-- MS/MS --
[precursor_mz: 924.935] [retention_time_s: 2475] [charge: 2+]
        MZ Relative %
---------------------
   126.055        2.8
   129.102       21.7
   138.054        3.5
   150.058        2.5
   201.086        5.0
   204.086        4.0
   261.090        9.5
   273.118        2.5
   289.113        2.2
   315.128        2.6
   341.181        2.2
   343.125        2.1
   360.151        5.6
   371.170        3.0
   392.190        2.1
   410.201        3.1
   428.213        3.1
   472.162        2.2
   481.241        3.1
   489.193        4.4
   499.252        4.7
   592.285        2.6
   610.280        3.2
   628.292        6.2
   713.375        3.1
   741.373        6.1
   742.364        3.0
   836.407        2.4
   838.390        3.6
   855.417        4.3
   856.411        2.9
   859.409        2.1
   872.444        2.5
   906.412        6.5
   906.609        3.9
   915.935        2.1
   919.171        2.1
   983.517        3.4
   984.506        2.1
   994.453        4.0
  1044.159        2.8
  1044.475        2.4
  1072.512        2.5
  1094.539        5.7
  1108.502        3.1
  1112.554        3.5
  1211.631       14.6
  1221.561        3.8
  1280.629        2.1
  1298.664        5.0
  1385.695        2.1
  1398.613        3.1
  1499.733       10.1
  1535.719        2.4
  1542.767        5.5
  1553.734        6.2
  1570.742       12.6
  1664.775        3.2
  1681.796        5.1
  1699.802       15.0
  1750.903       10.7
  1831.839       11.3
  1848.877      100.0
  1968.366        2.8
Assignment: (pyro)-QTKSAELNKEVSSNAEM
Assignment confidence: near certain
Runners-up: none
Modified residues: cyclisation to pyroglutamate on the N-terminus
Intensity explained: 43%
Backbone bonds with an ion: 14 of 16
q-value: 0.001
Protein's organism: Mus musculus
Stretches of unproven order: Q1-K3
Peaks accounted for:
m/z 150.058: y1
m/z 261.090: y2-H2O
m/z 273.118: SNA internal
m/z 289.113: SSN internal
m/z 315.128: NAE internal
m/z 341.181: b3
m/z 360.151: SSNA internal
m/z 410.201: b4-H2O
m/z 428.213: b4
m/z 481.241: b5-H2O
m/z 499.252: b5
m/z 610.280: b6-H2O
m/z 628.292: b6
m/z 741.373: b7
m/z 838.390: b8-NH3
m/z 855.417: b8
m/z 915.935: parent-H2O(2+)
m/z 983.517: b9
m/z 994.453: y9
m/z 1094.539: b10-H2O
m/z 1108.502: y10
m/z 1112.554: b10
m/z 1211.631: b11
m/z 1221.561: y11
m/z 1280.629: b12-H2O
m/z 1298.664: b12
m/z 1385.695: b13
m/z 1499.733: b14
m/z 1542.767: a15
m/z 1553.734: b15-NH3
m/z 1570.742: b15
m/z 1681.796: b16-H2O
m/z 1699.802: b16

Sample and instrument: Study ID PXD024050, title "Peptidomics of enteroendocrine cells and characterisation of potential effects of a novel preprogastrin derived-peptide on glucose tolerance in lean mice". Source species: Mus musculus. No protease step here; the peptides were measured undigested. The measurements were made on Q Exactive.